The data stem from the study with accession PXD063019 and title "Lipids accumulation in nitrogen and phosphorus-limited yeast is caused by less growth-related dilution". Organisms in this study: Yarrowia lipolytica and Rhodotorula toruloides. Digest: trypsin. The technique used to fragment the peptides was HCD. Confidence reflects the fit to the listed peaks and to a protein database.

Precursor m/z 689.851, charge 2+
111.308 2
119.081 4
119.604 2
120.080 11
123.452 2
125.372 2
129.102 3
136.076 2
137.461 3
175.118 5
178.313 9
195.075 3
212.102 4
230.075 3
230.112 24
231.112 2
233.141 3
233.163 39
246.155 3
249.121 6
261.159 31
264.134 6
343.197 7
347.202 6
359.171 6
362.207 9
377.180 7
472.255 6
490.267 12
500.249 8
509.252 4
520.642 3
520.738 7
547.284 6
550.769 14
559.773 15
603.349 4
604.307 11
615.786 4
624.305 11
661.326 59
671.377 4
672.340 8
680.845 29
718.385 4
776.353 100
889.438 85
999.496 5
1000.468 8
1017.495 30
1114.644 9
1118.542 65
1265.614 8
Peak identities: y1 +R at 175.118; y2 +A at 246.155; y3 +T at 347.202; y5 +AE at 547.284; y6 +G at 604.307; y7 +G at 661.326; y8 +D at 776.353; y9 +L at 889.438; y10 +Q at 1017.495; y10(2+) at 509.252; y11 +T at 1118.542; y11(2+) at 559.773; y12 +F at 1265.614; b2 +IF at 261.159; b3 +T at 362.207; b4 +Q at 490.267; b5 +L at 603.349; b6 +D at 718.385; y10-H2O at 999.496; y10-NH3 at 1000.468; y10-H2O(2+) at 500.249; y11-H2O(2+) at 550.769; y12-H2O(2+) at 624.305; b4-H2O at 472.255; a2 at 233.163; p-H2O(2+) at 680.845; internal TQ-H2O at 212.102; internal DGG at 230.075; internal TQ at 230.112; internal FT-H2O at 231.112; internal FT at 249.121; internal TQL at 343.197; internal FTQ-H2O at 359.171; internal FTQ at 377.180; immonium F at 120.080
Possible identities:
#1 IFTQLDGGAETAR | 99%
Modifications: none | Chemical formula: C59H95N17O21 | Calculated mass: 1377.6888 Da | Intensity explained: 89% | Backbone bonds with an ion: 11 of 12 | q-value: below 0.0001 | Precursor neutral mass: 1377.687 Da | Peptide ends: one end was not made by the enzyme | Residues whose order the peaks leave open: A9-E10